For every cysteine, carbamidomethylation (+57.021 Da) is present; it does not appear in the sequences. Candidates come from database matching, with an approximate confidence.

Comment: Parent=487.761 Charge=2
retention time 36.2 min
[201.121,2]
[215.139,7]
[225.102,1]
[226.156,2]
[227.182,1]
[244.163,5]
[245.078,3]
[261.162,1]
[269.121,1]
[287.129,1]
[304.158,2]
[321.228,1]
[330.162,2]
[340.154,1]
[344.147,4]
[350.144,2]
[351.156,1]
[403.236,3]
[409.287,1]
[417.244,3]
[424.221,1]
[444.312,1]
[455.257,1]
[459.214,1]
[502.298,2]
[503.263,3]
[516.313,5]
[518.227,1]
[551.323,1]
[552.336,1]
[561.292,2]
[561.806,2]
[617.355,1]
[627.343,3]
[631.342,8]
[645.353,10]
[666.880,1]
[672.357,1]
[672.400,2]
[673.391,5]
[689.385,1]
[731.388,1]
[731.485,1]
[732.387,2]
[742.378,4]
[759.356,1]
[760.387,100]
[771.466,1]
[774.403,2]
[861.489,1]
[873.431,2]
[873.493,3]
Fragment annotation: 760.387: y6 | 645.353: y5 | 215.139: b2 | 516.313: y4 | 344.147: DEV internal | 742.378: y6-H2O | 417.244: y3 | 627.343: y5-H2O | 245.078: DE internal | 304.158: y2 | 330.162: b3 | 459.214: b4
Peptide matches:
* TIDEVIER: 99%
Modifications: none; Elemental formula: C41H71N11O16; Calculated monoisotopic mass: 973.5080 Da; Explained intensity: 66%; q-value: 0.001

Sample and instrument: Species: Oncorhynchus mykiss. Sample conditions: material: posterior intestinal mucosa; treatment: Yersinia ruckeri biotype 2 (A7959-11) bath exposure; time: 3 days post exposure; extract: FASP tryptic digest. Enzyme: trypsin. The measurements were made on TripleTOF 5600.